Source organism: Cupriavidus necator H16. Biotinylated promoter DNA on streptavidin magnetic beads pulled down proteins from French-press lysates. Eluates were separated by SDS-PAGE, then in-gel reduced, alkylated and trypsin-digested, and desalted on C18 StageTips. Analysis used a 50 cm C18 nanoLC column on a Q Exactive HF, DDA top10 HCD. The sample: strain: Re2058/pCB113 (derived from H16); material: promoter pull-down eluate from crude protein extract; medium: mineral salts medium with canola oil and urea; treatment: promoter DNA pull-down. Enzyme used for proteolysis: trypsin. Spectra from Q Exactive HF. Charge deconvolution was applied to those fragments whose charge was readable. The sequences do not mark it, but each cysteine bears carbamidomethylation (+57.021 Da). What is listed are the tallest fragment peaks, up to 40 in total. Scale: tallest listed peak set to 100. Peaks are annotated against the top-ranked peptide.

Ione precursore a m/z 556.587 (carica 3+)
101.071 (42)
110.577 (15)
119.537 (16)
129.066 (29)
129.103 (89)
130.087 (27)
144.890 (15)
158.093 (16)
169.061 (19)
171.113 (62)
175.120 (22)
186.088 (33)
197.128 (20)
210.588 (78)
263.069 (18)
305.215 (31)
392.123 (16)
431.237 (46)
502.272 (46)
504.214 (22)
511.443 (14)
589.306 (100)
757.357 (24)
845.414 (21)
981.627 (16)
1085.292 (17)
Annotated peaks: {"imm. Q": 101.071, "y1-NH3": 158.093, "y1": 175.120, "b2": 263.069, "y4": 431.237, "y5": 502.272, "b4": 504.214, "y6": 589.306, "y8-NH3": 757.357, "y9": 845.414}
Ranking:
  M[Oxidation]DLQM[Oxidation]TAAGQSAGQAR: 90%
Mods: oxidation on M1 and oxidation on M5
Intensity explained: 42%
Bond coverage: 7 of 15
Organism: Cupriavidus necator
Residues the ladder does not order: M1-D2, L3-Q4, M5-A7, A8-Q10, G13-A15